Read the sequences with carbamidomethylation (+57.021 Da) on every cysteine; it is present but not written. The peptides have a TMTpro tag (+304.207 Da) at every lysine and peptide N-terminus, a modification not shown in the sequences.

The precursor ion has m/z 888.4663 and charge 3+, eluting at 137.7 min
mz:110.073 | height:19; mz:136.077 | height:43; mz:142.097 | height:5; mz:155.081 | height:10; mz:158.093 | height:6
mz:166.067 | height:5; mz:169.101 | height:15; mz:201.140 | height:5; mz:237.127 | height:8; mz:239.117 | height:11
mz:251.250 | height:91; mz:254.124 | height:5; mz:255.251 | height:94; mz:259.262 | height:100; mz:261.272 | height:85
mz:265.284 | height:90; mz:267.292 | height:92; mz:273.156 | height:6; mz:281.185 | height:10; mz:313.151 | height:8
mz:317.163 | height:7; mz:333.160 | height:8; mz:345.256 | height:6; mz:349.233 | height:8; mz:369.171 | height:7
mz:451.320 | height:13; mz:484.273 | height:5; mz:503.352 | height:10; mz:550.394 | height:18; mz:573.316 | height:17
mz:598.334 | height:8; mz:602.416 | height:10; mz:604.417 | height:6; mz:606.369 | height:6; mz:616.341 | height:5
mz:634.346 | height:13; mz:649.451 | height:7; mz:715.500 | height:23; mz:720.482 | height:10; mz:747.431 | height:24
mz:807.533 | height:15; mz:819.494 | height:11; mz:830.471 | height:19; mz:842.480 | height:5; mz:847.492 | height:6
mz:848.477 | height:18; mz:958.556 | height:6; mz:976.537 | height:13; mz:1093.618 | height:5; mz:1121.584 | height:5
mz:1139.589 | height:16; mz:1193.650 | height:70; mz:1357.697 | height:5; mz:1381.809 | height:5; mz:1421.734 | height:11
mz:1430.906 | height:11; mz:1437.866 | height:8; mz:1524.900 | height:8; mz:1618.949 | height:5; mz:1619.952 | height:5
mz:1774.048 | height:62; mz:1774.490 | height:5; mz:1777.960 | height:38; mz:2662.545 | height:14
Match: QNSLTQYMSIPSSVIHPAMVR [strong, 90%]
PTMs: only the fixed ones | Chemical formula: C110[13C]7H192N30[15N]2O34S2 | Calculated mass: 2662.3896 Da | Intensity explained: 21% | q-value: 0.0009 | Precursor neutral mass: 2662.377 Da
Matched peaks: 110.073: immonium H | 136.077: immonium Y | 158.093: y1-NH3 | 484.273: int(PSSVI) | 573.316: y5 | 616.341: b3-H2O | 634.346: b3 | 747.431: b4 | 830.471: b5-H2O | 848.477: b5 | 976.537: b6 | 1121.584: b7-H2O | 1139.589: b7 | 1193.650: y11

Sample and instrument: Derived from Cricetulus griseus. Experimental condition: run type: fraction series; strain: CHO-K1 GS; material: cells; extract: tryptic peptides, high pH reversed-phase fraction; fraction: fraction 4. Peptides were produced with trypsin as the protease. The mass spectrometer used for acquisition was timsTOF Pro.